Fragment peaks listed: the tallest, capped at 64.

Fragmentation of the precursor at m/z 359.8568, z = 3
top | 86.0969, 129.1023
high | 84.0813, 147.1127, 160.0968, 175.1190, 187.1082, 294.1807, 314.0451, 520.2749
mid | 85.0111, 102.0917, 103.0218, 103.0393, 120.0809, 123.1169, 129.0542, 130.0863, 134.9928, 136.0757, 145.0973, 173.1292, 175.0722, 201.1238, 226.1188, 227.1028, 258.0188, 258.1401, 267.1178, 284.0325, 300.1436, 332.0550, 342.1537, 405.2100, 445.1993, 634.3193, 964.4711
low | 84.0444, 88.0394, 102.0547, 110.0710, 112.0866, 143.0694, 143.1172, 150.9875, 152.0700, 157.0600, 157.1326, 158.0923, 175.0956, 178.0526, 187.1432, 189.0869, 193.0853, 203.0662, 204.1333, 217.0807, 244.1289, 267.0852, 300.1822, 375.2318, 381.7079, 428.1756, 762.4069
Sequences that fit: {"LSDKNPEFK": 0.99}
Mods: none | Monoisotopic mass: 1076.5502 Da | Precursor mass error: -1.5 ppm | Share of listed intensity explained: 51% | Backbone bonds with an ion: 7 of 8 | Taxon: Saccharomyces cerevisiae | Observed mass: 1076.549 Da
Ions assigned:
* 147.1127 = y1
* 294.1807 = y2
* 520.2749 = y4
* 634.3193 = y5
* 762.4069 = y6
* 381.7079 = y6++
* 964.4711 = y8
* 201.1238 = b2
* 129.1023 = y1-H2O
* 130.0863 = y1-NH3
* 405.2100 = y3-H2O
* 173.1292 = a2
* 84.0444 = immonium E-H2O
* 84.0813 = immonium K-NH3
* 86.0969 = immonium L/I
* 88.0394 = immonium D
* 102.0547 = immonium E
* 120.0809 = immonium F

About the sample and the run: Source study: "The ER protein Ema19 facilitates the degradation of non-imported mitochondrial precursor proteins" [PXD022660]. Organisms in this study: Chlamydomonas reinhardtii and Saccharomyces cerevisiae. Experimental condition: material: cell lysate; medium: full medium with 2% glucose; extract: GFP-Trap co-immunoprecipitation, on-bead tryptic digest. The protease here was trypsin. Instrument of acquisition: Q Exactive HF. The peak lists were processed by MaxQuant, which moves fragments of known charge to their 1+ m/z.